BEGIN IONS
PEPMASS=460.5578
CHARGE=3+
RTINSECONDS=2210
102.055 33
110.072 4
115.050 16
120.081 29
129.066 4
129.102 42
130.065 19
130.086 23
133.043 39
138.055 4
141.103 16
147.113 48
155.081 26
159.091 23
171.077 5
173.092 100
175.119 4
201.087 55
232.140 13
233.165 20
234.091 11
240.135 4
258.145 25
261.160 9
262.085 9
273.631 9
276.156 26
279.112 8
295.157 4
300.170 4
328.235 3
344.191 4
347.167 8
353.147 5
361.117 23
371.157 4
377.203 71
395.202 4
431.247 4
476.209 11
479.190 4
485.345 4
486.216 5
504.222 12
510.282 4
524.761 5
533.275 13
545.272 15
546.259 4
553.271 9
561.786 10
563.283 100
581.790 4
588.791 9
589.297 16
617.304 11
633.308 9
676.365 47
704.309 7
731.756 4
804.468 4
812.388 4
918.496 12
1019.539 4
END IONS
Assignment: AEC(cam)TK(gg)IWTEK
Assignment confidence: 99%
Modifications: carbamidomethylation on C3 and a diglycine remnant of ubiquitin on K5 | Molecular formula: C59H94N16O20S | Monoisotopic mass: 1378.6551 Da | Explained intensity: 70% | Bond coverage: 8 of 9 | Protein: Endophilin-B1 (Sh3glb1, Q9JK48) | Organism: Mus musculus | Observed mass: 1378.652 Da | Order not shown by the fragments: A1-E2
Explained peaks:
imm E 102.055
y1-H2O 129.102
y1-NH3 130.086
imm C(cam) 133.043
y1 147.113
imm W 159.091
a2 173.092
b2 201.087
internal C(cam)T-CO 234.091
y2-H2O 258.145
internal C(cam)T 262.085
y4-NH3²⁺ 273.631
y2 276.156
internal IW 300.170
internal TK(gg) 344.191
b3 361.117
y3 377.203
internal C(cam)TK(gg)-H2O 486.216
internal C(cam)TK(gg) 504.222
y7²⁺ 510.282
y4-H2O 545.272
y4-NH3 546.259
y4 563.283
internal C(cam)TK(gg)I 617.304
y5 676.365
b5 704.309
y6 918.496

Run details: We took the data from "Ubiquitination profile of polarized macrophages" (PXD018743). The sample under study is from Mus musculus. Conditions of this sample: material: macrophages; treatment: interleukin-4; extract: K-ε-GG ubiquitin remnant peptide enrichment. The sample was digested using trypsin. Run on Q Exactive, fragmented with HCD.